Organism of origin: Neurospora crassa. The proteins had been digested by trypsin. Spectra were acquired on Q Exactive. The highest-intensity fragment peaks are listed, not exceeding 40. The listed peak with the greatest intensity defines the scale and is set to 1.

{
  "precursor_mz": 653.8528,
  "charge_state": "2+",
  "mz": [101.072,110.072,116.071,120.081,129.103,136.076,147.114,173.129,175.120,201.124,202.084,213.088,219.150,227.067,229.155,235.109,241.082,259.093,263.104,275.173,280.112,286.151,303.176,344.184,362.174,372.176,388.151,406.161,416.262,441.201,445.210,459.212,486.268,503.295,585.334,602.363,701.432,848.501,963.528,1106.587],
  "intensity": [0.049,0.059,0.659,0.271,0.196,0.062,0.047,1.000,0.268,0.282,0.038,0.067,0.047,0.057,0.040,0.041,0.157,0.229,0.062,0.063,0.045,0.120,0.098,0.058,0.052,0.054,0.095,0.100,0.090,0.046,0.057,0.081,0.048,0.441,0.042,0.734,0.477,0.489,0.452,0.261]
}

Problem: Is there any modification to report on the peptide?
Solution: Yes. Modification(s): methylation on E3.

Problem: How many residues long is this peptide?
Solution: It contains 11 residues.

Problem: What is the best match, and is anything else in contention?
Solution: SLE(me)DFVVSLQR (90%)

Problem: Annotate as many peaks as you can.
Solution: a(2) = 173.13, y(5) = 602.36, y(7) = 848.50, y(6) = 701.43, y(8) = 963.53, y(4) = 503.30, b(2) = 201.12, immonium F = 120.08, y(1) = 175.12, y(9) = 1106.59, int E(me)D = 259.09, int E(me)D-H2O = 241.08, y(2)-NH3 = 286.15, int E(me)DF = 406.16, y(2) = 303.18, int E(me)DF-H2O = 388.15, y(3) = 416.26, b(4) = 459.21, int DF = 263.10, b(3) = 344.18, int LE(me)D = 372.18, int DFV = 362.17, immonium Q = 101.07, y(4)-NH3 = 486.27, b(4)-H2O = 441.20, y(5)-NH3 = 585.33, int DF-CO = 235.11

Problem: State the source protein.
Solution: Plasma membrane ATPase (pma-1, P07038), residues 901 to 911.

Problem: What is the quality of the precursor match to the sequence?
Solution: m/z calculated: 653.8537. Resulting error: -1.4 ppm.

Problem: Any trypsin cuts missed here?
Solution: No, none.